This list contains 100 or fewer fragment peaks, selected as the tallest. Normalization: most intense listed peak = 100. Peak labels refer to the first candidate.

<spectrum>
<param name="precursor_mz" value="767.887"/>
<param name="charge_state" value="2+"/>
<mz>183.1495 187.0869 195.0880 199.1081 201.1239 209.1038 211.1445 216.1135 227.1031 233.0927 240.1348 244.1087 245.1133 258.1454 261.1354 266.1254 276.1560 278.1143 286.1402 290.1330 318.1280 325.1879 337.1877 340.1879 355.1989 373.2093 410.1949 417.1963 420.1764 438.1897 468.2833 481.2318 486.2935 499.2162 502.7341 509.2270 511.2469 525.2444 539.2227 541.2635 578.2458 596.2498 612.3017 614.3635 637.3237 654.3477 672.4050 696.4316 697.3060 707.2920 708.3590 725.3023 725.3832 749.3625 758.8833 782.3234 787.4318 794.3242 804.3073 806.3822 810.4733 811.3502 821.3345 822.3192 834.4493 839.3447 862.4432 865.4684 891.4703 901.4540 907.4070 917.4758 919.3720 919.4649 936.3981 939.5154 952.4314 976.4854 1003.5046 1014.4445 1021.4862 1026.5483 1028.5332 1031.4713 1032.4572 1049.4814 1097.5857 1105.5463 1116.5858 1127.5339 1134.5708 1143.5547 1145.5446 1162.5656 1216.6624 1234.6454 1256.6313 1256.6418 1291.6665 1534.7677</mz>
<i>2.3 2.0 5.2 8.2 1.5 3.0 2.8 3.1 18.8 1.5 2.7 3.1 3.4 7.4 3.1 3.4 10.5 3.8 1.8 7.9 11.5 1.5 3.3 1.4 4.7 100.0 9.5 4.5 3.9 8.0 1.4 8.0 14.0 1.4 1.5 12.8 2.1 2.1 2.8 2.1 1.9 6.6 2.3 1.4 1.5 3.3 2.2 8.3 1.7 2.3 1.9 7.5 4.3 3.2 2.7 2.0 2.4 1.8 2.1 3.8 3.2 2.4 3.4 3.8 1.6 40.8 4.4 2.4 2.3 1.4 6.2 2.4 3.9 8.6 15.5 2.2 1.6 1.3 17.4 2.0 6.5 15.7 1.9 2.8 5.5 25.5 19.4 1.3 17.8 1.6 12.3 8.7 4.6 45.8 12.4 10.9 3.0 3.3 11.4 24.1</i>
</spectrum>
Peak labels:
| m/z | ion |
|---|---|
| 276.16 | y2 |
| 373.21 | y3 |
| 486.29 | y4 |
| 696.43 | y6 |
| 810.47 | y7 |
| 939.52 | y8 |
| 1026.55 | y9 |
| 1097.59 | y10 |
| 1234.65 | y11 |
| 1291.67 | y12 |
| 244.11 | b2 |
| 438.19 | b4 |
| 509.23 | b5 |
| 725.30 | b7 |
| 839.34 | b8 |
| 420.18 | b8^2 |
| 936.40 | b9 |
| 1049.48 | b10 |
| 525.24 | b10^2 |
| 1162.57 | b11 |
| 258.15 | y2-18 |
| 355.20 | y3-18 |
| 468.28 | y4-18 |
| 578.25 | b6-18 |
| 707.29 | b7-18 |
| 821.33 | b8-18 |
| 822.32 | b8-17 |
| 919.37 | b9-17 |
| 1031.47 | b10-18 |
| 1032.46 | b10-17 |
| 1145.54 | b11-17 |
| 216.11 | a2 |
| 410.19 | a4 |
| 481.23 | a5 |
| 697.31 | a7 |
| 811.35 | a8 |
| 1021.49 | a10 |
| 1134.57 | a11 |
| 758.88 | precursor-18^2 |
| 1534.77 | precursor |
| 183.15 | int PL-28 |
| 195.09 | int GH |
| 199.11 | int PE-28 |
| 209.10 | int HA |
| 211.14 | int PL |
| 227.10 | int PE |
| 266.13 | int GHA |
| 325.19 | int NPL |
| 340.19 | int LPE |
Best match: GWGHASENPLLPEK (prob. 99%)
Chemical formula: C69H103N19O21 | Backbone bonds with an ion: 11 of 13 | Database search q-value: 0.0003 | Source protein: Acetyl-CoA carboxylase (ACC1, Q00955) | Residues: 149-162 | Taxon: Saccharomyces cerevisiae | Precursor neutral mass: 1533.759 Da | Residues the ladder does not order: G1-W2, E13-K14

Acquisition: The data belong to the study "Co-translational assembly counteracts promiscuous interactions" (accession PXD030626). The sample analysed here came from Saccharomyces cerevisiae. Sample details: material: affinity pull-down eluate. The protease used was trypsin. Data were collected on Orbitrap Fusion Lumos. Multiply charged fragments may be listed at their singly charged m/z, since the data were charge-deconvoluted.